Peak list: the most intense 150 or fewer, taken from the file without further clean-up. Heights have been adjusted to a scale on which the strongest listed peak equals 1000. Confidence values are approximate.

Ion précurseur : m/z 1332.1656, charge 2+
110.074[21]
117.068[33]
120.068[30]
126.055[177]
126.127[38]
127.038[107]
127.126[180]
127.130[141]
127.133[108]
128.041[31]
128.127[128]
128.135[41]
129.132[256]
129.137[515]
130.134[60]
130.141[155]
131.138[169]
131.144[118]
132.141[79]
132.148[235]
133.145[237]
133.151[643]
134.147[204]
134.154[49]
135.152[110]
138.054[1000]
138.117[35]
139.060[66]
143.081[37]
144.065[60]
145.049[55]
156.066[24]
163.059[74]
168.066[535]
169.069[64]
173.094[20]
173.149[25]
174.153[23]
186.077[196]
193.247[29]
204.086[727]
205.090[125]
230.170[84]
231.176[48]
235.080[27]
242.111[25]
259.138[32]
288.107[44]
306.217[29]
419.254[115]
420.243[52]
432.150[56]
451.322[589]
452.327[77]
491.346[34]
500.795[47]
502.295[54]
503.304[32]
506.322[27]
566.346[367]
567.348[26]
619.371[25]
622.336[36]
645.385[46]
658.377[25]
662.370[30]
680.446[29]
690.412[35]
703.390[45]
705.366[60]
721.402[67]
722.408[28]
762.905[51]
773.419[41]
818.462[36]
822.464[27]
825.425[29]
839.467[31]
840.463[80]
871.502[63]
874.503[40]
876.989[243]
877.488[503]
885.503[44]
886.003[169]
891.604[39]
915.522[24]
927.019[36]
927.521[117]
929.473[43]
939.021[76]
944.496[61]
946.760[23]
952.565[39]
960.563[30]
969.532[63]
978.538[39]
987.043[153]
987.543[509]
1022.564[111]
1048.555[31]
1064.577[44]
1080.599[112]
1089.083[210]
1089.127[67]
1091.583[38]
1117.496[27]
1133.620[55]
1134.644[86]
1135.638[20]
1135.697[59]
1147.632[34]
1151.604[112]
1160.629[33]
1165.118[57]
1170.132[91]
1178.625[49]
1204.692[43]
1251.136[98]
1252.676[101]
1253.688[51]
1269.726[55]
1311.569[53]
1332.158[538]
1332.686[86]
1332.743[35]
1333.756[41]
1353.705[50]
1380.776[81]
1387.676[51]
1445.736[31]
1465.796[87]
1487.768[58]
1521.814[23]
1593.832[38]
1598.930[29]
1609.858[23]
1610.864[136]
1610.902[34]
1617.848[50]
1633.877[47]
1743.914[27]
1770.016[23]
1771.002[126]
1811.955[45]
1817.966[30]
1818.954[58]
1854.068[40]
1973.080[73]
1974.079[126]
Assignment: (tmtpro)-N(HexNAc2Hex3)VTAQIC(cam)IDK(tmtpro) as its M+1 isotope
Posterior probability: 0.90
Chemical formula: C98[13C]14H190N18[15N]4O48S; Theoretical neutral mass: 2661.3175 Da; Matched intensity: 59%; Backbone bonds with an ion: 8 of 9; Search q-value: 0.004; Protein match: Collagen alpha-1(VI) chain (COL6A1, P12109); Location: 804-813; Taxon: Homo sapiens; Residues whose order the peaks leave open: T3-A4
Fragment assignments: 126.127: tag reporter, 127.126: tag reporter, 127.130: tag reporter, 127.133: tag reporter, 128.127: tag reporter, 128.135: tag reporter, 129.132: tag reporter, 129.137: tag reporter, 130.134: tag reporter, 130.141: tag reporter, 131.138: tag reporter, 131.144: tag reporter, 132.141: tag reporter, 132.148: tag reporter, 133.145: tag reporter, 133.151: tag reporter, 134.147: tag reporter, 134.154: tag reporter, 135.152: tag reporter, 138.054: ox HexNAc fragment, 144.065: ox HexNAc fragment, 168.066: ox HexNAc-2H2O, 169.069: ox HexNAc-2H2O 13C, 173.094: internal TA, 186.077: ox HexNAc-H2O, 204.086: ox HexNAc, 205.090: ox HexNAc 13C, 419.254: b1, 451.322: y1, 452.327: y1 13C, 566.346: y2, 567.348: y2 13C, 690.412: b4, 818.462: b5, 839.467: y4, 840.463: y4 13C, 885.503: Y0^2+, 886.003: Y0^2+ 13C, 952.565: y5, 987.043: Y1^2+, 987.543: Y1^2+ 13C, 1080.599: y6, 1091.583: b7, 1133.620: y7-18, 1252.676: y8, 1253.688: y8 13C, 1973.080: Y1, 1974.079: Y1 13C

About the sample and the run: The sample under study is from Homo sapiens. Conditions of this sample: run type: fraction series; material: spinal cord tissue; extract: high-pH reversed-phase peptide fraction; fraction: 87. Proteolysis was carried out with trypsin. Acquisition details: instrument Orbitrap Astral, fragmentation HCD.